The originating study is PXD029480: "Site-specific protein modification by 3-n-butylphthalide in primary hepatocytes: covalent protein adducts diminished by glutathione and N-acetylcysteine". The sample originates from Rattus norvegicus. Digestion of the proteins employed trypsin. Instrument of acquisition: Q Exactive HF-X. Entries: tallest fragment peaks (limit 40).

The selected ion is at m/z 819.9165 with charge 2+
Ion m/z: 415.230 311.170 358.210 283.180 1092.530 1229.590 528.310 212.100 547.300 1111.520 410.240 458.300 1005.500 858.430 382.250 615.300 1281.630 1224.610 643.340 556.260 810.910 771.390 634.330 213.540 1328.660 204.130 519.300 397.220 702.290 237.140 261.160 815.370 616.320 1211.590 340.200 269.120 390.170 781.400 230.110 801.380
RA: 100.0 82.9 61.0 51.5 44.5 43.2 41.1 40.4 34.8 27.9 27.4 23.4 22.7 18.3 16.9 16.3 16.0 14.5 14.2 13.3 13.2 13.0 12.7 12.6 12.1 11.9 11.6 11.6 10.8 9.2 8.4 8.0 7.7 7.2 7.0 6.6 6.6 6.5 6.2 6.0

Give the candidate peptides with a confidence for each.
{"PGGVVHSFSQDIGPGGK": 0.99}

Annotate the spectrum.
* 415.230 = y5
* 311.170 = b4
* 358.210 = y4
* 1092.530 = y11
* 1229.590 = y12
* 528.310 = y6
* 212.100 = b3
* 547.300 = b6
* 1111.520 = b11
* 410.240 = b5
* 1005.500 = y10
* 858.430 = y9
* 615.300 = y12^2
* 1281.630 = b13
* 1224.610 = b12
* 643.340 = y7
* 556.260 = b11^2
* 810.910 = parent-H2O^2
* 771.390 = y8
* 634.330 = b7
* 1328.660 = y13
* 519.300 = a6
* 261.160 = y3
* 616.320 = b7-H2O
* 1211.590 = y12-H2O
* 340.200 = y4-H2O
* 781.400 = b8